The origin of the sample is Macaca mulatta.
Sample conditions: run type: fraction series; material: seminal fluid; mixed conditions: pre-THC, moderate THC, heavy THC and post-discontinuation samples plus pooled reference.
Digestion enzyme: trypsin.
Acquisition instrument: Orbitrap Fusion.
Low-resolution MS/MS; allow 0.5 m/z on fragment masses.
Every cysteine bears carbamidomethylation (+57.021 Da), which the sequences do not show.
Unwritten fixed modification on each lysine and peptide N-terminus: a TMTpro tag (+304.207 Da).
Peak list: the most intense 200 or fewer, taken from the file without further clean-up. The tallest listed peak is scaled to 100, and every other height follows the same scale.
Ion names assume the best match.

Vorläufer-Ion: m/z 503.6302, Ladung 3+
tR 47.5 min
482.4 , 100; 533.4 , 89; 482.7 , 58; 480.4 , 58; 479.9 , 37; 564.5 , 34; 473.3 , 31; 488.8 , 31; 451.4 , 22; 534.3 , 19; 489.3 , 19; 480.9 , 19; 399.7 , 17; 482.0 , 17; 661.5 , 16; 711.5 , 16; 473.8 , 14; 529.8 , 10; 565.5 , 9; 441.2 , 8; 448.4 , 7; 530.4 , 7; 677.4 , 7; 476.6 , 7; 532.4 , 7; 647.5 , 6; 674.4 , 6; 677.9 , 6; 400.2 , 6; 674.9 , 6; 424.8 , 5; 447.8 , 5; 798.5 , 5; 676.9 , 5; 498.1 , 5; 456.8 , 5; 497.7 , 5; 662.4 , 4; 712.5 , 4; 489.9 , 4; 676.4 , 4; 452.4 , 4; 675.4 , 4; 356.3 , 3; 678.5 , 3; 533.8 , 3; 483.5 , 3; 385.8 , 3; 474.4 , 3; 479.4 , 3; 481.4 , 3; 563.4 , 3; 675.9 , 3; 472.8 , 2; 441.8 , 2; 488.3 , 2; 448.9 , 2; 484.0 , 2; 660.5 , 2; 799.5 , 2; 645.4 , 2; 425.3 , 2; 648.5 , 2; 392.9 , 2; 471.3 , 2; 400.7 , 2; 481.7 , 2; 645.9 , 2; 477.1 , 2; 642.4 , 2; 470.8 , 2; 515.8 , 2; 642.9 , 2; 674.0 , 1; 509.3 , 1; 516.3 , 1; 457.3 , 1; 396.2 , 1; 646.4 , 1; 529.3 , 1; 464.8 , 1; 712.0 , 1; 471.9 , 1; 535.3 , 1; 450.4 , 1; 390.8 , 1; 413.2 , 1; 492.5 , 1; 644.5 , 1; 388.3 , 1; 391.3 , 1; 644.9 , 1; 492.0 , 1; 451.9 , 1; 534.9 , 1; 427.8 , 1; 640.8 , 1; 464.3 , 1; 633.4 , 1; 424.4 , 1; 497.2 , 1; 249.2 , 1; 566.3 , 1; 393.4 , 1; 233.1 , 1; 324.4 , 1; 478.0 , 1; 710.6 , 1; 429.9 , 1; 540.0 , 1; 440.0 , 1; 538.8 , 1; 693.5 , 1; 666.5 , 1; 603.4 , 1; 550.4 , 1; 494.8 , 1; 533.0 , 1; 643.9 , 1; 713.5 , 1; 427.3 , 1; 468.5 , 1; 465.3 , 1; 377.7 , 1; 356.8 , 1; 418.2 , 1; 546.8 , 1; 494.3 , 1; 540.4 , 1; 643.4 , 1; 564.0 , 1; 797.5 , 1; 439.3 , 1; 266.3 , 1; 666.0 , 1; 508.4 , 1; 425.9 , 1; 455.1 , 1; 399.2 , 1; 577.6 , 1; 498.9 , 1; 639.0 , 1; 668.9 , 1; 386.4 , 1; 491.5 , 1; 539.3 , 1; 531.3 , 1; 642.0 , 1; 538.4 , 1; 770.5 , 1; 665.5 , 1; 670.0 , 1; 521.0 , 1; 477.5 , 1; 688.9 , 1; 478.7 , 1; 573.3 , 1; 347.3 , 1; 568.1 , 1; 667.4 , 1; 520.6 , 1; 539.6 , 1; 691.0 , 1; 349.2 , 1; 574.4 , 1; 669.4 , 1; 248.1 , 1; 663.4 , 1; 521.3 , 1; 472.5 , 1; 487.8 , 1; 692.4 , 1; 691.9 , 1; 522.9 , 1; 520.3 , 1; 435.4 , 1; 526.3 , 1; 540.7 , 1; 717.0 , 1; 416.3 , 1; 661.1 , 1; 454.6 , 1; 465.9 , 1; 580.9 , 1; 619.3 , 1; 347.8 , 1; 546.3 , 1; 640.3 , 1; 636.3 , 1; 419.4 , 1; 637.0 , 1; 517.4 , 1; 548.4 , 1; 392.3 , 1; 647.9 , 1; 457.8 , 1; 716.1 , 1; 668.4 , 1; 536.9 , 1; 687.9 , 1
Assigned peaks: 451.4 -> y1, 564.5 -> y2, 711.5 -> y3, 424.8 -> y4 2+, 488.8 -> y5 2+, 533.4 -> b2, 661.5 -> b3, 798.5 -> b4, 399.7 -> b4 2+, 473.3 -> b5 2+, 529.8 -> b6 2+, 565.5 -> y2 13C, 662.4 -> b3 13C, 799.5 -> b4 13C
Best candidate: LDQHM[Oxidation]LK
ID confidence: 90%
Elemental formula: C54[13C]14H115N13[15N]4O18S
Calculated mass: 1507.8678 Da
Precursor mass error: +0.7 ppm
Matched intensity: 32%
Precursor neutral mass: 1507.869 Da